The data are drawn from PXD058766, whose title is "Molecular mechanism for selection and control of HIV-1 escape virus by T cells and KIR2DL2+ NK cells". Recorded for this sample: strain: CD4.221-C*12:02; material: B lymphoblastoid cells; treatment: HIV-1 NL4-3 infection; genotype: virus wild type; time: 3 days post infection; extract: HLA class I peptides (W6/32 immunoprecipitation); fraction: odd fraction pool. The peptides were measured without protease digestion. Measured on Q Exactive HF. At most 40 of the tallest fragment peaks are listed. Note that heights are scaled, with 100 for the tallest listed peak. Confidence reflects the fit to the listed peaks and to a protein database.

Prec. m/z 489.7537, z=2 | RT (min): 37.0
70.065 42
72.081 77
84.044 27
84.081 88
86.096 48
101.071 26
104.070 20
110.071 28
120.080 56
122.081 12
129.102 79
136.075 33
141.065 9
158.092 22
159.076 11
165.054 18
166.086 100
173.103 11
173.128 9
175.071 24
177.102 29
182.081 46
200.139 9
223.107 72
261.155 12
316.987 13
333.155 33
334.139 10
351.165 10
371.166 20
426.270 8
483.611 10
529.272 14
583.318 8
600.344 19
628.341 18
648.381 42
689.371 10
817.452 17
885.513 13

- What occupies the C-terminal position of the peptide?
  Phenylalanine (F).

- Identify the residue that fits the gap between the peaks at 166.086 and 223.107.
  Between the peaks lies a gap of 57.021, matching glycine (G), for which the residue mass is 57.021.

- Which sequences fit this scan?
  NAKNTVQGF
Conf.: very strong

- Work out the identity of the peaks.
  {"imm(V)": 72.081, "imm(Q-17)": 84.044, "imm(K-17)": 84.081, "imm(Q)": 101.071, "imm(F)": 120.080, "a2": 158.092, "y1": 166.086, "y2": 223.107, "y3-18": 333.155, "y3-17": 334.139, "y3": 351.165, "b5": 529.272, "a6": 600.344, "b6": 628.341}

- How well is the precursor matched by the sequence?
  The m/z calculates to 489.7538, so the error is -0.2 ppm.